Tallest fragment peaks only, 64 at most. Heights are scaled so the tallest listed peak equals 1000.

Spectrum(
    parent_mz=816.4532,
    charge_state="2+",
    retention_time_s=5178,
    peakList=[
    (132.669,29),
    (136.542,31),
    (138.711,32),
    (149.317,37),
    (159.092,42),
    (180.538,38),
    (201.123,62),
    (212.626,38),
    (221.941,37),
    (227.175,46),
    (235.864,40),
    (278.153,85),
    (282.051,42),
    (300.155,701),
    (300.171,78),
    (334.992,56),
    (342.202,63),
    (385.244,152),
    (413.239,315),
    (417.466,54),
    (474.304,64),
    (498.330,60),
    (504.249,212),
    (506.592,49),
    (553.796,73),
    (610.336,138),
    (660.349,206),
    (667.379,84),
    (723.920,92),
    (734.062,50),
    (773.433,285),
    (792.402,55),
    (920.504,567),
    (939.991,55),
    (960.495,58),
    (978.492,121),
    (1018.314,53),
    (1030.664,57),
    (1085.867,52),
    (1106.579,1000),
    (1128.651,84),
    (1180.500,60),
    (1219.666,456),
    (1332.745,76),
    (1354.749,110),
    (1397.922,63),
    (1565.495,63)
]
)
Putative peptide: ADLLLWFLRPEMK 99%
Modifications: none
Molecular formula: C78H122N18O18S
Theoretical neutral mass: 1630.8905 Da
Share of listed intensity explained: 75%
Cleavages seen: 8 of 12
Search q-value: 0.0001
Protein's organism: Staphylococcus aureus
Order not fixed by the main ion series: A1-L3, P10-E11, M12-K13
What each peak is: 159.092 W immonium | 227.175 int LL | 278.153 y2 | 300.155 b3 | 300.171 int LW | 342.202 int DLL | 385.244 a4 | 413.239 b4 | 504.249 y4 | 553.796 y8^2 | 610.336 y9^2 | 660.349 y5 | 773.433 y6 | 920.504 y7 | 1106.579 y8 | 1128.651 b9 | 1219.666 y9 | 1332.745 y10 | 1354.749 b11

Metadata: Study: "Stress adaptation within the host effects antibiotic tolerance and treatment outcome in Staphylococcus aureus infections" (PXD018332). Taxon: Staphylococcus aureus. The proteins were cleaved with trypsin. Instrument used: Q Exactive.